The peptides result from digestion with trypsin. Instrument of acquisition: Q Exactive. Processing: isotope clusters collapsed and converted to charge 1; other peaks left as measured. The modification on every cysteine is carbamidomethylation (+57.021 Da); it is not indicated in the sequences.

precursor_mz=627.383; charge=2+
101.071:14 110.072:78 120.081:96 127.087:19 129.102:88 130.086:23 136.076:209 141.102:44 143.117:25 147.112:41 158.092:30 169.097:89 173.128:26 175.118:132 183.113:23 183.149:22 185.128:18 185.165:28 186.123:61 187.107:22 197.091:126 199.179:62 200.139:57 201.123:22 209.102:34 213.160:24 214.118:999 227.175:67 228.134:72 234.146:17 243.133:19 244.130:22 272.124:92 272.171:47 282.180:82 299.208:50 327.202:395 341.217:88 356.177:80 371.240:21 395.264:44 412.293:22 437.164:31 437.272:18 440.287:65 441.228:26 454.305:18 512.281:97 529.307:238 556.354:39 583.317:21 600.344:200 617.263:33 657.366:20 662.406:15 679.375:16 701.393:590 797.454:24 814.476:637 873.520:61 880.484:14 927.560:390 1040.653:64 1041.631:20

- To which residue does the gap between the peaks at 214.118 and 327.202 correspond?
  With a residue mass of 113.084, leucine or isoleucine (L/I) matches the gap of 113.084.

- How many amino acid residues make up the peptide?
  Length: 12 residues.

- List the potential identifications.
  VNILLTAPTGVR, 0.99

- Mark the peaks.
  - 141.102: internal-AP-CO
- 158.092: y1-NH3
- 169.097: internal-AP
- 175.118: y1
- 186.123: a2
- 197.091: b2-NH3
- 199.179: internal-IL-CO
- 200.139: internal-NI-CO
- 214.118: b2
- 227.175: internal-IL
- 228.134: internal-NI
- 299.208: a3
- 327.202: b3
- 341.217: internal-NIL
- 412.293: a4
- 440.287: b4
- 512.281: y5-NH3
- 529.307: y5
- 583.317: y6-NH3
- 600.344: y6
- 701.393: y7
- 797.454: y8-NH3
- 814.476: y8
- 927.560: y9

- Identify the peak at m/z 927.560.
  At m/z 927.560 the ion is y9, which denotes the last 9 residues (LLTAPTGVR), charge 1+.

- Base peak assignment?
  You are looking at b2 at m/z 214.118, which corresponds to the first 2 residues (VN), charge 1+.